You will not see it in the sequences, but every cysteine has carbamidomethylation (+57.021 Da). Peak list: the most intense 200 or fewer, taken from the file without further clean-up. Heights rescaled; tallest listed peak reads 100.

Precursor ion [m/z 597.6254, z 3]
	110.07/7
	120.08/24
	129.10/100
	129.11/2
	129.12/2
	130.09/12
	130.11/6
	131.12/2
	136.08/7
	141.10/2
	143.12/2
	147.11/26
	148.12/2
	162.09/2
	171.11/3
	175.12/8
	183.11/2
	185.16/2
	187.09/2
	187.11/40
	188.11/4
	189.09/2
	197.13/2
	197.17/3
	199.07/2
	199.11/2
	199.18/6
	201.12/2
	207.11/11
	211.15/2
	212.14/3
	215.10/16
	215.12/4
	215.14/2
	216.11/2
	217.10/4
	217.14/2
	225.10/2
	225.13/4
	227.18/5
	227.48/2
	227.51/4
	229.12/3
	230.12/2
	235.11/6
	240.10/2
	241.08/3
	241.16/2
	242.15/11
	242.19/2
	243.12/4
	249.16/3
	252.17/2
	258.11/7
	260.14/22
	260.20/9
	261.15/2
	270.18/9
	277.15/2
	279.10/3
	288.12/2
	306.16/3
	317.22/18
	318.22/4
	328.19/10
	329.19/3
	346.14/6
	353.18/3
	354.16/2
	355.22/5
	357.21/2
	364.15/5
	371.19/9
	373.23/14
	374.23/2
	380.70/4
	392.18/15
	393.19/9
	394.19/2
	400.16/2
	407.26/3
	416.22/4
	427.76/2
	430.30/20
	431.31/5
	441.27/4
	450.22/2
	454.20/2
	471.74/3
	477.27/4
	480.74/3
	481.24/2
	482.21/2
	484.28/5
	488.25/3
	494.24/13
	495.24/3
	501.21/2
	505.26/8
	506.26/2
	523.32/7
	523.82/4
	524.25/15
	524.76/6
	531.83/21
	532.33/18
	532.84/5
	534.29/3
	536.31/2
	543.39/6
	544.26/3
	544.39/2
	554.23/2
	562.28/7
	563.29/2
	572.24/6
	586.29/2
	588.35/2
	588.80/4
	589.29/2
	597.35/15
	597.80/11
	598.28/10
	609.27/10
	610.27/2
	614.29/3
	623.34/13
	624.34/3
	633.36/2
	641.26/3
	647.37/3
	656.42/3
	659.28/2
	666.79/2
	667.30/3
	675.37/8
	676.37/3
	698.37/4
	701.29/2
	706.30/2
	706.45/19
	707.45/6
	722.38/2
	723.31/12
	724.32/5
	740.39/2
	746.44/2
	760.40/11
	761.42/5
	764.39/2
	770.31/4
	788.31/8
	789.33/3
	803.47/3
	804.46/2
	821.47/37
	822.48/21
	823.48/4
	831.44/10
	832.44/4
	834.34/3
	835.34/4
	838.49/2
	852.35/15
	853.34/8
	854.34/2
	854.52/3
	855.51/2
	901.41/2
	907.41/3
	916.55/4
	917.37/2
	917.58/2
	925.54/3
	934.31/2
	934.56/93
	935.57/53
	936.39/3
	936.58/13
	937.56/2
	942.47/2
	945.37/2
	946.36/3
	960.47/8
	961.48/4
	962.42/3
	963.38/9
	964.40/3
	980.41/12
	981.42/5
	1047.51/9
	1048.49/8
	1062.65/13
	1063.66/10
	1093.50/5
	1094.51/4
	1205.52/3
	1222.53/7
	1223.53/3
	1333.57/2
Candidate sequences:
#1 DVILQELQENDTSMR | 99%
PTMs: none | Chemical formula: C73H123N21O29S | Calculated monoisotopic mass: 1789.8516 Da | Precursor error: +1.5 ppm | Bond coverage: 13 of 14 | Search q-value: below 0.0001 | Taxon: Bos taurus | Order not shown by the fragments: D1-V2
Peaks accounted for: a2 = 187.11, b2 = 215.10, y7 = 852.35, y4 = 494.24, y6 = 723.31, y8 = 980.41, b3 = 328.19, y5 = 609.27, y3 = 393.19, y8-NH3 = 963.38, y1 = 175.12, y10 = 1222.53, y9 = 1093.50, y6 isotope = 724.32, y8 isotope = 981.42, y7-NH3 = 835.34, a2 isotope = 188.11, b6 = 698.37, y9 isotope = 1094.51, b4 = 441.27, y10 isotope = 1223.53, y2 = 306.16, y4 isotope = 495.24, y11-NH3++ = 667.30, y10-NH3 = 1205.52, b3 isotope = 329.19, y7-H2O = 834.34, y11-H2O++ = 666.79, b2 isotope = 216.11, y5 isotope = 610.27, imm(R) = 129.11, y11-NH3 = 1333.57
Probably mixed in: MKLDYILGLK (2+), giving y1 = 147.11, b2 = 260.14, y2 = 260.20, y3 = 317.22, b3 = 373.23, y4 = 430.30, b4 = 488.25, y5 = 543.39, y6 = 706.45, y7 = 821.47, y8 = 934.56, y9 = 1062.65

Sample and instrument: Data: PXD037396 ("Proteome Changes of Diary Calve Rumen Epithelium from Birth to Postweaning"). Sample from Bos taurus. Recorded for this sample: strain: Holstein; material: rumen epithelium. Digest: trypsin. The instrument in this experiment was Q Exactive HF; ions were fragmented by HCD.